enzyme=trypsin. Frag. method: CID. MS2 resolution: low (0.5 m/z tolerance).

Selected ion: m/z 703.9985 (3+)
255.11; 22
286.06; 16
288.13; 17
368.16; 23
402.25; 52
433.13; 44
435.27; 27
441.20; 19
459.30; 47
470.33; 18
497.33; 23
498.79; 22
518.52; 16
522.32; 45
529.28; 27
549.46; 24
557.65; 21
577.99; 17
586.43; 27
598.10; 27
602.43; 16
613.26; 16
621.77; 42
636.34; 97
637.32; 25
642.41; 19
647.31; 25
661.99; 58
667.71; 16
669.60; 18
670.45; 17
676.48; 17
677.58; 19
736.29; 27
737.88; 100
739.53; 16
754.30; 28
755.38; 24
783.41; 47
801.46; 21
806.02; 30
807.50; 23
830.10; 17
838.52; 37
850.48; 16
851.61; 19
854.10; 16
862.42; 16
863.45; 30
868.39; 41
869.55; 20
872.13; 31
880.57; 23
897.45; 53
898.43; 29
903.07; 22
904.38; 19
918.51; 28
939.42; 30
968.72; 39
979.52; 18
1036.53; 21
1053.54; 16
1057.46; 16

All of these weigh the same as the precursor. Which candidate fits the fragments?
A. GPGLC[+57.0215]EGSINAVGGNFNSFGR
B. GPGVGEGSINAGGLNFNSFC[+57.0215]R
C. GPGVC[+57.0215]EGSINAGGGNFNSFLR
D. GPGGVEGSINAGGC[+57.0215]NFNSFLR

Answer: D (GPGGVEGSINAGGC[+57.0215]NFNSFLR). How many b and y ions does each candidate match? 2 for A, 14 for B, 7 for C and 19 for D.

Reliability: confident, 99%
Ions assigned:
737.88  b16^2
636.34  y5
897.45  y7
783.41  y6
522.32  y4
621.77  y11^2
868.39  b10
968.72  b20^2
838.52  b18^2
872.13  y16^2
939.42  b11
898.43  y7 M+1
754.30  b9
586.43  y10^2
529.28  y8^2
435.27  y3
637.32  y5 M+1
807.50  y15^2
497.33  b6
368.16  b5
498.79  b12^2
903.07  b19-H2O^2
869.55  b10 M+1
470.33  b11^2
288.13  y2
1057.46  y8
1053.54  b13